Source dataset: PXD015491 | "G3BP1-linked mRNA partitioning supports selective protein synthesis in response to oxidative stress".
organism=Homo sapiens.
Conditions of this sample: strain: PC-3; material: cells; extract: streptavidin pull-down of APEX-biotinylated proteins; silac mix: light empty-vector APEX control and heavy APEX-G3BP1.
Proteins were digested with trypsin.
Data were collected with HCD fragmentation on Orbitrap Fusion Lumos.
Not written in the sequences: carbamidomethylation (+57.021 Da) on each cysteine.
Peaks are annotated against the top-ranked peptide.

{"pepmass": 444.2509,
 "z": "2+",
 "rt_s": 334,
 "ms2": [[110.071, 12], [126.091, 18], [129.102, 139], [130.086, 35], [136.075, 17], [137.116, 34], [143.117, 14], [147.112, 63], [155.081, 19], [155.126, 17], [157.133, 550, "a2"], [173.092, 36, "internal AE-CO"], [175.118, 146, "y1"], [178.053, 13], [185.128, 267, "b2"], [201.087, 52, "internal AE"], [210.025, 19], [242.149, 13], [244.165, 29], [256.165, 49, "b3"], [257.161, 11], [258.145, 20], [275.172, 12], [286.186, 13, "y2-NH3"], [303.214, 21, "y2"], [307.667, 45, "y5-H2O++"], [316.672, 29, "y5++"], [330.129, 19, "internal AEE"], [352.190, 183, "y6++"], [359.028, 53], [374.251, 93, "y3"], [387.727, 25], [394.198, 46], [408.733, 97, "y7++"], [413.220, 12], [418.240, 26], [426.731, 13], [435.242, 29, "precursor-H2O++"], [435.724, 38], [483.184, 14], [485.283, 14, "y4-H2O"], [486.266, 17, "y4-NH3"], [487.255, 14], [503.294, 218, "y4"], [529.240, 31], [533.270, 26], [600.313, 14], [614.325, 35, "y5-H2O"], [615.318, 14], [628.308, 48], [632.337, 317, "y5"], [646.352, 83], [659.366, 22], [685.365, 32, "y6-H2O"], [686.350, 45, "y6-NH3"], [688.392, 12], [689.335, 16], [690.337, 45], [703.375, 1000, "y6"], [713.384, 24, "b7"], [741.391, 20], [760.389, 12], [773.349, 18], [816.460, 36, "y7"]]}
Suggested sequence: ALAEEAKR
Probability: 99%
Other contenders: none found
Mods: none; Calculated mass: 886.4872 Da; Intensity explained: 76%; Bonds covered: 7 of 7; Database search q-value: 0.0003; Source protein: Plectin (PLEC, Q15149); Protein positions: 1945-1952; Neutral mass: 886.487 Da; Residues the ladder does not order: none